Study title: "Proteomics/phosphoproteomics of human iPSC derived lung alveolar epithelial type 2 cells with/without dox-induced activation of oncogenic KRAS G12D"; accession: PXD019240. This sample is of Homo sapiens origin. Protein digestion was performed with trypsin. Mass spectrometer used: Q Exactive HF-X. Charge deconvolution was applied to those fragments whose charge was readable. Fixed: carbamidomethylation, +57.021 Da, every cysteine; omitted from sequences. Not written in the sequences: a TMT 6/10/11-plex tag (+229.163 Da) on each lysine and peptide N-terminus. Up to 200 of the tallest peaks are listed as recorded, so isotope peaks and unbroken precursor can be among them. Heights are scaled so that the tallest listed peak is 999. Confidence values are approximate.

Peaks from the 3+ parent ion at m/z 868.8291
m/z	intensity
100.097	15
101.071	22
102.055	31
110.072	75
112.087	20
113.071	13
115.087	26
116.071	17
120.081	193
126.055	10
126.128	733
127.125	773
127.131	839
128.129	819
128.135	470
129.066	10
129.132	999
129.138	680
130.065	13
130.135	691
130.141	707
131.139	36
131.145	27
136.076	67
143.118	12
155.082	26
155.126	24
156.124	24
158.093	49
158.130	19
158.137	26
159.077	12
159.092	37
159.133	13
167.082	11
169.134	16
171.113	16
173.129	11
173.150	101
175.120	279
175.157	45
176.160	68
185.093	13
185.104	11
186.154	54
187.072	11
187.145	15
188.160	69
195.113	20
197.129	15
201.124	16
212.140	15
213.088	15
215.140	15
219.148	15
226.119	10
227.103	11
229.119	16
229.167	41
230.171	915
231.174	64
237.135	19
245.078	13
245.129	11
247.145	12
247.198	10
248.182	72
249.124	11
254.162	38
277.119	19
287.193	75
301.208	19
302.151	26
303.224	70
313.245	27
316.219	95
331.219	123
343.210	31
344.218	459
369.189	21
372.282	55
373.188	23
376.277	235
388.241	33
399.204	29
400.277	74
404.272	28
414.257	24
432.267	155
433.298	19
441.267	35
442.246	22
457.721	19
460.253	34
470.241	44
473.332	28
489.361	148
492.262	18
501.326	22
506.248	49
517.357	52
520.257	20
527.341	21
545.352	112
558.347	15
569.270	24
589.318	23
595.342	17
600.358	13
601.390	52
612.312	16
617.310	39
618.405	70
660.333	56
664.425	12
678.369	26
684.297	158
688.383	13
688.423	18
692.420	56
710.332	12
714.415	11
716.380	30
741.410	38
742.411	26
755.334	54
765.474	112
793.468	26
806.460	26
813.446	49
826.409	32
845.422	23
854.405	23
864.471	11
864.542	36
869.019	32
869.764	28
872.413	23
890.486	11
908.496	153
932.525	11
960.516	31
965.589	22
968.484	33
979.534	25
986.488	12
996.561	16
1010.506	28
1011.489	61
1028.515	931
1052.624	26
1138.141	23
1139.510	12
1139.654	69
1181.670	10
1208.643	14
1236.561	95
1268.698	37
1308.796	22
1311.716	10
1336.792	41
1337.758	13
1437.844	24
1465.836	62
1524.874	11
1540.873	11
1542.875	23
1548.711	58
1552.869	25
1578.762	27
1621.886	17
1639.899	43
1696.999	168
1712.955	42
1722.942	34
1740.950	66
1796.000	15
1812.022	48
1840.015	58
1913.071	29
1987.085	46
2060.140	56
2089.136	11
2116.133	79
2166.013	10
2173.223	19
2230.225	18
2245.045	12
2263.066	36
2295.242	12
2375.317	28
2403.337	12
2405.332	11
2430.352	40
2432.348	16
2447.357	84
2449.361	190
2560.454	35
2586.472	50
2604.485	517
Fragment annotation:
376.28: y1 +K
489.36: y2 +L
618.41: y3 +E
765.47: y4 +F
864.54: y5 +V
965.59: y6 +T
1052.62: y7 +S
1139.65: y8 +S
1268.70: y9 +E
1697.00: y11 +AK
1812.02: y12 +D
1913.07: y13 +T
2060.14: y14 +F
2173.22: y15 +I
331.22: b1 +T
432.27: b2 +T
545.35: b3 +I
692.42: b4 +F
793.47: b5 +T
908.50: b6 +D
979.53: b7 +A
1336.79: b8 +K
1465.84: b9 +E
1552.87: b10 +S
1639.90: b11 +S
1740.95: b12 +T
1840.02: b13 +V
1987.09: b14 +F
2116.13: b15 +E
414.26: b2-H2O
527.34: b3-H2O
890.49: b6-H2O
1621.89: b11-H2O
1722.94: b12-H2O
303.22: a1
404.27: a2
517.36: a3
664.43: a4
1308.80: a8
1437.84: a9
1524.87: a10
1712.96: a12
2604.49: parent
558.35: int. AKE
102.06: imm. E
120.08: imm. F
230.17: cleaved tag
126.13: reporter ion
127.13: reporter ion
127.13: reporter ion
128.13: reporter ion
128.14: reporter ion
129.13: reporter ion
129.14: reporter ion
130.14: reporter ion
130.14: reporter ion
131.14: reporter ion
131.15: reporter ion
231.17: cleaved tag 13C
Rank 1: TTIFTDAKESSTVFELK
Confidence: 99%
Other contenders: nothing close
Elemental formula: C110[13C]12H197N22[15N]3O36; Share of listed intensity explained: 66%; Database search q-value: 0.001; Stretches of unproven order: none